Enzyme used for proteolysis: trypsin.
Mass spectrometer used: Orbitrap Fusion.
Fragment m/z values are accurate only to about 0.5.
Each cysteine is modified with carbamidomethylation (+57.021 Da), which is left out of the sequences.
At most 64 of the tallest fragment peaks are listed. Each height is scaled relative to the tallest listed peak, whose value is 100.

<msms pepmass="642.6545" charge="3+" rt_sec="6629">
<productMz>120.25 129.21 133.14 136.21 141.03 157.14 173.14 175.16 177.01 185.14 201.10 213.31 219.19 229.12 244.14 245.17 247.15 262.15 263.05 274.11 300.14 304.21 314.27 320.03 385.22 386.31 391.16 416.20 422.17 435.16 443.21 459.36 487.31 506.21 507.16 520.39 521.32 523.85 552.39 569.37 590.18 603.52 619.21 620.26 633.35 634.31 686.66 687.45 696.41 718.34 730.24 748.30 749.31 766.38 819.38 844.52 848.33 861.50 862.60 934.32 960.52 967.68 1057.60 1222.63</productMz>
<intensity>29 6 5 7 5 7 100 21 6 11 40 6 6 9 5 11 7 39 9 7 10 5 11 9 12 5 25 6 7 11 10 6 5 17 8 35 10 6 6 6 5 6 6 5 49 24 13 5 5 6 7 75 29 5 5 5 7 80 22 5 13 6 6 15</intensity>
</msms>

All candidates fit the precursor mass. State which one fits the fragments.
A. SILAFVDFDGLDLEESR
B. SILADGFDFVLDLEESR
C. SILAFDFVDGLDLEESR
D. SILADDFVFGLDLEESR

Candidate B. Totals of matched b and y ions: 11 for A, 13 for B, 11 for C and 11 for D.

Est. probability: 99%
Matched peaks: 175.16 = y1 | 262.15 = y2 | 391.16 = y3 | 520.39 = y4 | 633.35 = y5 | 748.30 = y6 | 861.50 = y7 | 960.52 = y8 | 1222.63 = y10 | 201.10 = b2 | 314.27 = b3 | 385.22 = b4 | 819.38 = b8 | 157.14 = y1-H2O | 244.14 = y2-H2O | 245.17 = y2-NH3 | 844.52 = y7-NH3 | 173.14 = a2 | 120.25 = immonium F | 521.32 = y4 iso1 | 634.31 = y5 iso1 | 749.31 = y6 iso1 | 862.60 = y7 iso1